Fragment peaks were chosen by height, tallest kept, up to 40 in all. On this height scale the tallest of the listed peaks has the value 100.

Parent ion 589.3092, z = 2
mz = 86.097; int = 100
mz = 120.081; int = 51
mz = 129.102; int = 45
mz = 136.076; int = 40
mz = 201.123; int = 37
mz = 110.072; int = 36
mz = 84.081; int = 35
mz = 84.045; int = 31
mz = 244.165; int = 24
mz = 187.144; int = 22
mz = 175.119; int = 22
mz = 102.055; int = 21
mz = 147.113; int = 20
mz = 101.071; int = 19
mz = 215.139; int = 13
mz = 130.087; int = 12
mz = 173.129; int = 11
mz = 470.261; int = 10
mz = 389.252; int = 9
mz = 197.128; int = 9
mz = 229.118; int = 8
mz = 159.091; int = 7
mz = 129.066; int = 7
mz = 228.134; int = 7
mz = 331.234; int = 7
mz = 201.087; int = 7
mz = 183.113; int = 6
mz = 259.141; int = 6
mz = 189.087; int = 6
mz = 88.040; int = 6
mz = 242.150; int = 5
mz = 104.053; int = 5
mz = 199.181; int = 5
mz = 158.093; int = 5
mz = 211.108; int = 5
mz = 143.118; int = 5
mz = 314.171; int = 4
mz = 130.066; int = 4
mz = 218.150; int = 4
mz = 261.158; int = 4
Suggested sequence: DLQEDFVLAK 0.90
Mods: none
Elemental formula: C53H84N12O18
Calculated mass: 1176.6027 Da
Precursor error: +1.0 ppm
Share of listed intensity explained: 59%
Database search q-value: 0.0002
Measured neutral mass: 1176.604 Da
Order not shown by the fragments: D1-L2, Q3-V7
Interpreted peaks: 84.045: immonium E-H2O, 84.081: immonium K-NH3, 86.097: immonium L/I, 88.040: a(1), 101.071: immonium Q, 102.055: immonium E, 120.081: immonium F, 129.102: y(1)-H2O, 130.087: y(1)-NH3, 147.113: y(1), 201.123: a(2), 211.108: b(2)-H2O, 218.150: y(2), 229.118: b(2), 331.234: y(3)

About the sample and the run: Organism of origin: Ovis aries. Recorded for this sample: strain: hair sheep. The protease used was trypsin. Measured on Q Exactive Plus.